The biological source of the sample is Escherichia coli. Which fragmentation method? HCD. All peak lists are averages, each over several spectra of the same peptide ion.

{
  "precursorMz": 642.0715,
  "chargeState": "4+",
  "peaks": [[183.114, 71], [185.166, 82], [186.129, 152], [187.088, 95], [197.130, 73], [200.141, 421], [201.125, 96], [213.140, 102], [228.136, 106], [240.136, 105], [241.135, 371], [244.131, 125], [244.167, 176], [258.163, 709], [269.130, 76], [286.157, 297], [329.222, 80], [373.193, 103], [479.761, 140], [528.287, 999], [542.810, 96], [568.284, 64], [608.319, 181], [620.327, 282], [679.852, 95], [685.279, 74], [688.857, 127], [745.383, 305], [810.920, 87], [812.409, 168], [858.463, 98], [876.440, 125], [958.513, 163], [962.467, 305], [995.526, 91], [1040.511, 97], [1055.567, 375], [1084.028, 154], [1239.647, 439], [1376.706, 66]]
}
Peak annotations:
m/z 608.319: y5
m/z 745.383: y6
m/z 373.193: y6(2+)
m/z 858.463: y7
m/z 995.526: y8
m/z 1239.647: y10
m/z 620.327: y10(2+)
m/z 1376.706: y11
m/z 688.857: y11(2+)
m/z 810.920: y13(2+)
m/z 876.440: y14(2+)
m/z 962.467: y16(2+)
m/z 1040.511: y18(2+)
m/z 1084.028: y19(2+)
m/z 286.157: b2
m/z 679.852: y11-H2O(2+)
m/z 258.163: a2
m/z 183.114: IS-H2O internal
m/z 201.125: IS internal
m/z 244.131: SGV internal
Proposed sequence: WVISGVGDMMLHPFHIHGTQFR
Estimated confidence: high, 99%
Elemental formula: C118H173N33O28S2
Intensity explained: 50%
Cleavages seen: 12 of 21
Order taken from the database: W1-V2, G5-V6, G7-D8, M10-L11, P13-F14, G18-R22